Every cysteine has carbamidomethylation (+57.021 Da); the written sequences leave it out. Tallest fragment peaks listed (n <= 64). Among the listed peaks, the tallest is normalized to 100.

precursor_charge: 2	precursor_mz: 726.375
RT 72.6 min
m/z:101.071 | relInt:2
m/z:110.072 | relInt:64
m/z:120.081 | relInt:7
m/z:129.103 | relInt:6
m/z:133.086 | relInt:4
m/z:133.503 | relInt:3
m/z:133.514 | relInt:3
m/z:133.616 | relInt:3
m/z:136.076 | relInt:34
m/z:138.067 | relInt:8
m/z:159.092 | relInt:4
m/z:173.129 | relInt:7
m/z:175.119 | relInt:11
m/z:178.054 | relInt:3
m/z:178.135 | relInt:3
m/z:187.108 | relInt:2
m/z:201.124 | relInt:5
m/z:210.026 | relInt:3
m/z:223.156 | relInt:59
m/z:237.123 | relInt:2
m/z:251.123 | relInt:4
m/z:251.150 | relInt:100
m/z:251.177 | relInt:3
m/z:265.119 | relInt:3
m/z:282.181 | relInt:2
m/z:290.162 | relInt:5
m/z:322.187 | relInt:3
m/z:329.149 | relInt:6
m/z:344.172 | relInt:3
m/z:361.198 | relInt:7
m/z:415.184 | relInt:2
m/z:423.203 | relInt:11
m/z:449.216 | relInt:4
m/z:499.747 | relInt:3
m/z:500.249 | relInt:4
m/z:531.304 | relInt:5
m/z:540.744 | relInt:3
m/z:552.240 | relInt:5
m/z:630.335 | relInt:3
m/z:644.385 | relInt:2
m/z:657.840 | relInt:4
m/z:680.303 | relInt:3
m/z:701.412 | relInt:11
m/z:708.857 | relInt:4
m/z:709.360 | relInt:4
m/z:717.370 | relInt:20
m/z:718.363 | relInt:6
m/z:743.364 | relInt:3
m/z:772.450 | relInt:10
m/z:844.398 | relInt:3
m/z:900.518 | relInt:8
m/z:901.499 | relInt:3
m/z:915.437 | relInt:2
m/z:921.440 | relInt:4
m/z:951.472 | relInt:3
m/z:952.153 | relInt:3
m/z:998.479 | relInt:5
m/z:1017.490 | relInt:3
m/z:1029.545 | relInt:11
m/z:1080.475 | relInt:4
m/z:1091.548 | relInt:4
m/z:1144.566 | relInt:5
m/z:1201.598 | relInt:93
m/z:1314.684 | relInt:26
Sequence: HLGDEQAGLGIWR
P(correct): 0.99
Mods: none
Elemental formula: C64H98N20O19
Theoretical neutral mass: 1450.7317 Da
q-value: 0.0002
Organism: Pristionchus pacificus
Peak labels: b2 (251.150); y11 (1201.598); imm H (110.072); a2 (223.156); y12 (1314.684); parent-H2O++ (717.370); y1 (175.119); y9 (1029.545); y6 (701.412); b4 (423.203); y7 (772.450); y8 (900.518); y2 (361.198); y10 (1144.566); y4 (531.304); b5 (552.240); b3-H2O (290.162); y12++ (657.840); b9 (921.440); imm W (159.092); b11 (1091.548); y2-NH3 (344.172); b6 (680.303); internal-LGDE (415.184); imm Q (101.071); y5 (644.385)

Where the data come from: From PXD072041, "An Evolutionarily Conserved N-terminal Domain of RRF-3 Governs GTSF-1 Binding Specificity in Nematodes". The study's record names Caenorhabditis briggsae and Pristionchus pacificus. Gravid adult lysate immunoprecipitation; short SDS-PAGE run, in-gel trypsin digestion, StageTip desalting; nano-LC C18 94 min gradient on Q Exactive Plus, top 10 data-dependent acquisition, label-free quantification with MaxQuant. Sample conditions: material: whole animals (gravid adults); genotype: wild type; treatment: IgG control (rabbit IgG); time: adult; extract: immunoprecipitation. The proteins had been digested by trypsin. These are HCD spectra acquired on Q Exactive Plus.